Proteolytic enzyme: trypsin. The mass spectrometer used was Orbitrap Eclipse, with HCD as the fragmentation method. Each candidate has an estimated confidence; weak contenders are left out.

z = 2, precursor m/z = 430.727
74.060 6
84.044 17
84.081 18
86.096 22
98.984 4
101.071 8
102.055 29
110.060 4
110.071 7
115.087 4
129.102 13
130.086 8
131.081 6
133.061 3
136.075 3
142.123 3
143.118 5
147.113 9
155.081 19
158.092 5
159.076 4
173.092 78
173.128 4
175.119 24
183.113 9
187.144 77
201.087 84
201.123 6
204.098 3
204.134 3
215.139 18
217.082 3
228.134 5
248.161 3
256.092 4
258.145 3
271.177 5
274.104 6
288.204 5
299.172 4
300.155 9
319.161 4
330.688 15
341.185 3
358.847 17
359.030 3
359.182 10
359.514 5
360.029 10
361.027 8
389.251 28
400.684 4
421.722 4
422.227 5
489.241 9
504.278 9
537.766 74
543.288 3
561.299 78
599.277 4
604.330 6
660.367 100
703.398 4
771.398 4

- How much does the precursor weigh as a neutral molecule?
  859.439 Da, found by subtracting 1.00728 from the m/z and multiplying the difference by 2.

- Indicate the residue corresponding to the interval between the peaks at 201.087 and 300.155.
  That is a gap of 99.068, so it matches valine (V) (residue mass 99.068).

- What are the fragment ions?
  175.119: y1
288.204: y2
389.251: y3
504.278: y4
561.299: y5
660.367: y6
330.688: y6^2+
201.087: b2
300.155: b3
158.092: y1-NH3
271.177: y2-NH3
543.288: y5-H2O
771.398: y7-H2O
173.092: a2
421.722: precursor-H2O^2+
187.144: internal TI-CO
215.139: internal TI
217.082: internal DT
256.092: internal GDT-H2O
274.104: internal GDT
74.060: immonium T
84.044: immonium E-H2O
86.096: immonium L/I
102.055: immonium E

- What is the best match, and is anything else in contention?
  AEVGDTIR, probability 99%

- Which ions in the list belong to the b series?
  b2 and b3.

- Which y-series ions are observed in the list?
  y1, y2, y3, y4, y5 and y6.

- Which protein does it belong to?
  Ceruloplasmin (CP, P00450), residues 455 to 462.